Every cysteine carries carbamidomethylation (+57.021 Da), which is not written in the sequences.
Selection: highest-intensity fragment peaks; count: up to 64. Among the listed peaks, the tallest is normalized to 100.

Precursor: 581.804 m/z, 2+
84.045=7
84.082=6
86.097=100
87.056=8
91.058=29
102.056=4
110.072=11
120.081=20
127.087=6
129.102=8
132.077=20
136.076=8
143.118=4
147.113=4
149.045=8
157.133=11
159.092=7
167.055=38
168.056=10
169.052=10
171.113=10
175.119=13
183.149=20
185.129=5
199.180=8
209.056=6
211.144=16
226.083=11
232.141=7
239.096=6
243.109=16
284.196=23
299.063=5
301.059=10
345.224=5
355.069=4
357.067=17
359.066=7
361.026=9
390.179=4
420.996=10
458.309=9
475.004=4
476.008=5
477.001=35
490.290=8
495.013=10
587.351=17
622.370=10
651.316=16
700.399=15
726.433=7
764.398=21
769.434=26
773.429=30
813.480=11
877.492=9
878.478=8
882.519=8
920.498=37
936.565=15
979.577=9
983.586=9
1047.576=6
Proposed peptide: NQFWELIGR
Est. probability: 0.99
Formula: C54H79N15O14 | Share of listed intensity explained: 37% | Cleavages seen: 7 of 8 | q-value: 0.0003 | Order not shown by the fragments: N1-Q2
Interpreted peaks: 84.05 = immonium E-H2O, 86.10 = immonium L/I, 87.06 = a1, 102.06 = immonium E, 120.08 = immonium F, 159.09 = immonium W, 175.12 = y1, 226.08 = b2-NH3, 232.14 = y2, 243.11 = b2, 284.20 = int(LIG), 345.22 = y3, 390.18 = b3, 458.31 = y4, 587.35 = y5, 773.43 = y6, 920.50 = y7

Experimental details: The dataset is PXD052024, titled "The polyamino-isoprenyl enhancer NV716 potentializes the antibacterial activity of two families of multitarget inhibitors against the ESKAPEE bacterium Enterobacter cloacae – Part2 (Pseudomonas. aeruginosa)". Sample origin: Pseudomonas aeruginosa BWHPSA046. enzyme=trypsin. These spectra were measured on Q Exactive Plus. Charge deconvolution was applied to those fragments whose charge was readable.